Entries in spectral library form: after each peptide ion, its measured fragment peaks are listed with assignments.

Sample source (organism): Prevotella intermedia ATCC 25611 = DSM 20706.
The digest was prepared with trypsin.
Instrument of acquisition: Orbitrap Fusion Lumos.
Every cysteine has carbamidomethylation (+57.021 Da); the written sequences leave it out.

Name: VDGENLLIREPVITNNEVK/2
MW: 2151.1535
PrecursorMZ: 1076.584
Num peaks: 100
129.102 32 y1-H2O
130.086 28 y1-NH3
147.113 54 y1
148.926 16
178.246 14
215.139 17 int IT
216.098 22 int TN
229.093 16 int NN
244.093 23 int EN
246.181 63 y2
272.125 18 b3
301.115 11 int GEN
330.141 17 int TNN
334.140 10
336.155 9
343.161 11 int NEV
357.214 33 y3-H2O
358.136 21 int NNE
374.240 10
375.224 15 y3
416.141 9 int DGEN
423.187 11
442.158 13
459.184 36 int TNNE
475.289 17
488.214 9
489.267 25 y4
515.210 12 b5
529.226 20
558.336 11
572.269 9
576.336 51
583.273 15
586.284 10 y5-NH3
595.356 11
600.300 12 a6
601.300 12
603.310 26 y5
611.268 10 b6-NH3
628.294 27 b6
642.311 14
687.331 14 y6-NH3
689.420 36
704.358 69 y6
724.355 15 b7-NH3
741.378 17 b7
788.488 11
817.443 21 y7
833.407 15
854.463 10 b8
876.505 19 y15^2
925.508 10
945.488 10 b17-NH3^2
953.998 13 b17^2
969.538 72 y17^2
1010.564 32 b9
1013.562 33 y9
1053.532 13
1059.565 10
1060.594 10
1067.579 10 prec-H2O^2
1068.075 33 prec-NH3^2
1093.633 10
1111.611 27 a10
1117.622 32
1121.630 19
1139.607 60 b10
1142.601 9 y10
1166.619 11
1206.715 10
1232.648 27
1234.713 17
1235.716 18
1237.666 11
1279.697 13
1281.682 17 y11-NH3
1298.706 25 y11
1307.734 43 a12
1335.730 80 b12
1346.692 28
1394.770 13 y12-NH3
1400.701 13
1411.789 18 y12
1417.729 42
1420.816 56 a13
1448.812 100 b13
1505.850 12
1507.842 15 y13-NH3
1516.799 17
1521.861 13 a14
1524.874 15 y13
1532.845 11 b14-NH3
1549.858 27 b14
1587.828 13
1635.901 10 a15
1663.898 28 b15
1692.888 11
1777.944 16 b16
1878.988 23 a17
1906.985 37 b17
Probability: 99%